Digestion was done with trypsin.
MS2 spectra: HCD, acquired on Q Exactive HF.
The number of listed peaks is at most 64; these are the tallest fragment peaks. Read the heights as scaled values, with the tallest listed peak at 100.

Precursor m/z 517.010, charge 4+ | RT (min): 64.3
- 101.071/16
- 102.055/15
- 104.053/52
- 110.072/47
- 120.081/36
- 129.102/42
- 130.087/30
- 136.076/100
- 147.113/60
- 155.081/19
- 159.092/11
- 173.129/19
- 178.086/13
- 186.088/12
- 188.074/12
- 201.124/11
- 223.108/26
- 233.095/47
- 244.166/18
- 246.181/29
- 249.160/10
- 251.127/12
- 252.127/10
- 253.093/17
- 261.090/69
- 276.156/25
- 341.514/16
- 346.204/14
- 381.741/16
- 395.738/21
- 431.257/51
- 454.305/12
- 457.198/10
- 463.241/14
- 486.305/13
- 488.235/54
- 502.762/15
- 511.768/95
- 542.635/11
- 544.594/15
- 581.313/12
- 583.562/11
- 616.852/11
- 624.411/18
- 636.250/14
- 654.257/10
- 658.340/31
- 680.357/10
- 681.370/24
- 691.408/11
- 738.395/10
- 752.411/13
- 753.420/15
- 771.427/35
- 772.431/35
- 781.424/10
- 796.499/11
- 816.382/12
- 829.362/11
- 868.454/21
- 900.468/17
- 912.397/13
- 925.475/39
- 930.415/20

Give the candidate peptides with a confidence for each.
WLHDYNTLPGSSIDRYK, 0.99

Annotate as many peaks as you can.
110.072 = imm(H) | 129.102 = y1-H2O | 130.087 = y1-NH3 | 136.076 = imm(Y) | 147.113 = y1 | 159.092 = imm(W) | 341.514 = y9³⁺ | 457.198 = b7-NH3²⁺ | 463.241 = y8²⁺ | 502.762 = y9-H2O²⁺ | 511.768 = y9²⁺ | 781.424 = y6 | 829.362 = b6 | 868.454 = y7 | 912.397 = b7-H2O | 925.475 = y8 | 930.415 = b7

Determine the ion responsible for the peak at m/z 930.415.
m/z 930.415 is labelled b7, which refers to the first 7 residues (WLHDYNT), charge 1+.

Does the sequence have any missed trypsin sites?
1 missed: after R15.